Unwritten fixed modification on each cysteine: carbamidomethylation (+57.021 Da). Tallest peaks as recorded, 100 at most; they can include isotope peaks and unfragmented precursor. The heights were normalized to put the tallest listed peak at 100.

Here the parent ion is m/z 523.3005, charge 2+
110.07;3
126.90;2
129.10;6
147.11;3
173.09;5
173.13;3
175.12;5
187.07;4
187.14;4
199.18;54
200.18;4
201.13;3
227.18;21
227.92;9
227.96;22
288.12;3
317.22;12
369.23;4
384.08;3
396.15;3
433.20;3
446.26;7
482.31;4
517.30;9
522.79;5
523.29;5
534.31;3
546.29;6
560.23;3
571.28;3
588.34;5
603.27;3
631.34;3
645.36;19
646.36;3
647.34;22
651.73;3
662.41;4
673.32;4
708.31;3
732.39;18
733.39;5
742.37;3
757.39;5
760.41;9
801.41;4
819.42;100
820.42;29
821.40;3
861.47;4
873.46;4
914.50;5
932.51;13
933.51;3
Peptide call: LLSSGAAEGLK
Match confidence: confident, 99%
Chemical formula: C45H80N12O16
Theoretical neutral mass: 1044.5815 Da
Precursor mass error: +4.7 ppm
Intensity explained: 67%
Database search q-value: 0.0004
Organism: Heterocephalus glaber
Identified fragments: y1 147.11 | y3 317.22 | y4 446.26 | y5 517.30 | y6 588.34 | y7 645.36 | y8 732.39 | y9 819.42 | y10 932.51 | b2 227.18 | y1-H2O 129.10 | y9-H2O 801.41 | y10-H2O 914.50 | a2 199.18 | int LS-CO 173.13 | int EG 187.07 | int LS 201.13 | a2+i 200.18 | y7+i 646.36 | y8+i 733.39 | y9+i 820.42 | y10+i 933.51

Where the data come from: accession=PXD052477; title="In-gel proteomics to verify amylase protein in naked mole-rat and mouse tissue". Organisms in this study: Mus musculus and Heterocephalus glaber. Sample details: extract: in-gel tryptic digest. Digestion protease: trypsin. Acquired on Orbitrap Exploris 480 with HCD.